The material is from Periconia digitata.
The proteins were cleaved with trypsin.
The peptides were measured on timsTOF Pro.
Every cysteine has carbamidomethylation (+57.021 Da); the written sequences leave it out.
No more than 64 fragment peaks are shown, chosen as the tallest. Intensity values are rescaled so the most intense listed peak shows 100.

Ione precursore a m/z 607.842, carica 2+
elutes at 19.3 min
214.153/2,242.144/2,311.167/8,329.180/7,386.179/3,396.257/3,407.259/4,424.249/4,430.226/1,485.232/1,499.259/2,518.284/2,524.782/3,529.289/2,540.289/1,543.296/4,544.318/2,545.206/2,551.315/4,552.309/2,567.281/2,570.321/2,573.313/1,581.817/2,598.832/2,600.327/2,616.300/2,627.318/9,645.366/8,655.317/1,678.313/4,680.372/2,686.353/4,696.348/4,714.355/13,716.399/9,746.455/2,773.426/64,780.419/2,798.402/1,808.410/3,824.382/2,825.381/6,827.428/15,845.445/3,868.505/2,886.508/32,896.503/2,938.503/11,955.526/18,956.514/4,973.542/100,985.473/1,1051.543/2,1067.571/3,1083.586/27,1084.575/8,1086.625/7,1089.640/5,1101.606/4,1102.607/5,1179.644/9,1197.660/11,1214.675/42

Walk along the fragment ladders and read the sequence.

A neutral mass of 1213.669 Da follows from the precursor at m/z 607.842 with charge 2+.

From a start of water plus a proton (19.018), the y ions read from the C-terminal end:
y ion 407.259: +388.241 = a gap, not read here
y ion 544.318: +137.059 = H
y ion 645.366: +101.048 = T
y ion 716.399: +71.033 = A
y ion 773.426: +57.027 = G
y ion 886.508: +113.082 = L/I
y ion 973.542: +87.034 = S
y ion 1101.606: +128.064 = Q
Subtract the last y ion from the whole peptide (MH+): 113.07 = L/I

Reading from the N-terminal end, the b series starts at a proton (1.007):
b2 242.144: +241.137 = a gap consistent with L/I + Q
b3 329.180: +87.036 = S
b ion 570.321: +241.141 = a gap consistent with L/I + Q

Combined: LQSLGATH{388.241}. These steps give only the mass of each gap. Leu and Ile weigh the same, so both are written L.

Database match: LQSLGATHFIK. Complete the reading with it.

Gap 388.241 -> FIK (388.247)
Peptide mass: 1213.682 Da (calculated).

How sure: confident
Peaks accounted for: [(214.153, "a2"), (242.144, "b2"), (311.167, "b3-H2O"), (329.180, "b3"), (386.179, "int THF"), (407.259, "y3"), (424.249, "b4-H2O"), (544.318, "y4"), (552.309, "b6-H2O"), (570.321, "b6"), (598.832, "precursor-H2O^2+"), (645.366, "y5"), (716.399, "y6"), (773.426, "y7"), (868.505, "y8-H2O"), (886.508, "y8"), (955.526, "y9-H2O"), (956.514, "y9-NH3"), (973.542, "y9"), (1051.543, "b10-NH3"), (1083.586, "y10-H2O"), (1084.575, "y10-NH3"), (1101.606, "y10"), (1102.607, "y10 isotope"), (1214.675, "precursor")]